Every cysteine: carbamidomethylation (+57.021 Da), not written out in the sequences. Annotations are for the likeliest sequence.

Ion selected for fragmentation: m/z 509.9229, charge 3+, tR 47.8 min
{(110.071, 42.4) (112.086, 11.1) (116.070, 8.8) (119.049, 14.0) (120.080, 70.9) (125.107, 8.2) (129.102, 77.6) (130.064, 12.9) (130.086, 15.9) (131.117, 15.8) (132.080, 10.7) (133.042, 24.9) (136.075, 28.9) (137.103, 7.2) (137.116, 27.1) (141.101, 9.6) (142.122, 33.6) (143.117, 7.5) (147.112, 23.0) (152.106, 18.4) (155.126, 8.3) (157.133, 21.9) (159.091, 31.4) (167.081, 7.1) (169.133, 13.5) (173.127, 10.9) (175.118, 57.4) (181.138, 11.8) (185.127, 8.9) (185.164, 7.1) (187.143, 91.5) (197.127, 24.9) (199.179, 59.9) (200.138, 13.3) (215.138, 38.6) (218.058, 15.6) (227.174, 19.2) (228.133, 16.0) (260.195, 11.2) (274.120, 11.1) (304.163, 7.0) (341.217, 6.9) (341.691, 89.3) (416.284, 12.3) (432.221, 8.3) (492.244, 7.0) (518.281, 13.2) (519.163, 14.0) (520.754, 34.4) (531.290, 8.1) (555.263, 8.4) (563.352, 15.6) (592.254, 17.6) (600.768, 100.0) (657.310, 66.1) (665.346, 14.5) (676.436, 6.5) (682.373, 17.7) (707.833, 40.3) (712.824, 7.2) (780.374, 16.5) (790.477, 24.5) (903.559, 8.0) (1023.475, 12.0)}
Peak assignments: 175.118: y1 +R; 682.373: y5; 341.691: y5^2+; 492.244: y7^2+ +WD; 520.754: y8^2+ +G; 600.768: y9^2+ +C; 657.310: y10^2+ +I; 707.833: y11^2+ +T; 215.138: b2 +LT; 518.281: y4-NH3; 665.346: y5-NH3; 780.374: y6-NH3; 1023.475: y8-NH3; 592.254: y9-NH3^2+; 197.127: b2-H2O; 187.143: a2; 218.058: internal CG; 274.120: internal IC; 519.163: internal CGWD; 112.086: imm. R-NH3; 120.080: imm. F; 133.042: imm. C(cam); 159.091: imm. W
First choice: LTICGWDFGFRR
Confidence: firm
PTMs: only the fixed ones; Elemental formula: C70H102N20O17S; Calculated monoisotopic mass: 1526.7453 Da; Cleavages seen: 7 of 11; Protein: Hepatocyte growth factor receptor (MET, P08581); Location: 581-592; Observed mass: 1526.747 Da; Stretches of unproven order: W6-D7, F8-R11

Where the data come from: The sample is from Homo sapiens. The sample: strain: MDA-MB-231; material: conditioned medium (secretome); method: SILAC, Q Exactive. The digesting enzyme was trypsin. Method used for fragmentation: HCD.